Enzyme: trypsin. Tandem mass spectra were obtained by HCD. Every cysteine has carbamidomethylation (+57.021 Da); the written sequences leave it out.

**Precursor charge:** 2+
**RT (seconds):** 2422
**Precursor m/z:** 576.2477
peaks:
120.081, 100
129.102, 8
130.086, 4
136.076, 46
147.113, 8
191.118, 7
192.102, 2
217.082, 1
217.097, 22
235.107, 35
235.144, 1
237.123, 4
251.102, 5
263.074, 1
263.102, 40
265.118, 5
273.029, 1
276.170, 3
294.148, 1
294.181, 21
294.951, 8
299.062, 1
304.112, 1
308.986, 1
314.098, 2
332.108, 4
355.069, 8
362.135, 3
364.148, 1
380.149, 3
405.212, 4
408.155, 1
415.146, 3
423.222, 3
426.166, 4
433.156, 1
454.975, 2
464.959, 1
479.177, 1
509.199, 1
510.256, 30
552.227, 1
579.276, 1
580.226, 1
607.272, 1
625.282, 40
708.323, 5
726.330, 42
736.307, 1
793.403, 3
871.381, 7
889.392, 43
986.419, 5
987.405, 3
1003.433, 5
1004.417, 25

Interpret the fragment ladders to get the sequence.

The neutral mass calculated from the precursor m/z 576.2477 and charge 2+ is 1150.481 Da.

y ions read from the C-terminal end; the starting point is water plus a proton (19.018):
y1 147.113: +128.095 = K
y2 294.181: +147.068 = F
y3 423.222: +129.041 = E
y4 510.256: +87.034 = S
y5 625.282: +115.026 = tentatively D
y6 726.330: +101.048 = T
y7 889.392: +163.062 = Y
y8 1004.417: +115.025 = D
From: last y ion; to: whole peptide (MH+); difference: 147.07 = F

b ions read from the N-terminal end; the starting point is a proton (1.007):
b2 263.102: +262.095 = a gap, perhaps D + F, or M + M
b3 426.166: +163.064 = Y

Reading, N- to C-terminus: FDYT{115.026}SEFK (unresolved stretches are given as masses).

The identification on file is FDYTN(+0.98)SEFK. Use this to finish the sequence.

N(+0.98) weighs 115.027, for the gap of 115.026.
Peptide mass: 1150.482 Da (calculated).

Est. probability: 99%
Fragment ions: 147.113 is y_1, 294.181 is y_2, 423.222 is y_3, 510.256 is y_4, 625.282 is y_5, 726.330 is y_6, 889.392 is y_7, 1004.417 is y_8, 263.102 is b_2, 426.166 is b_3, 129.102 is y_1-H2O, 130.086 is y_1-NH3, 276.170 is y_2-H2O, 405.212 is y_3-H2O, 607.272 is y_5-H2O, 708.323 is y_6-H2O, 871.381 is y_7-H2O, 408.155 is b_3-H2O, 509.199 is b_4-H2O, 235.107 is a_2, 217.082 is int TN(+0.98), 237.123 is int YT-CO, 265.118 is int YT, 304.112 is int TN(+0.98)S, 314.098 is int N(+0.98)SE-H2O, 332.108 is int N(+0.98)SE, 364.148 is int SEF, 433.156 is int TN(+0.98)SE, 479.177 is int N(+0.98)SEF, 120.081 is imm. F, 136.076 is imm. Y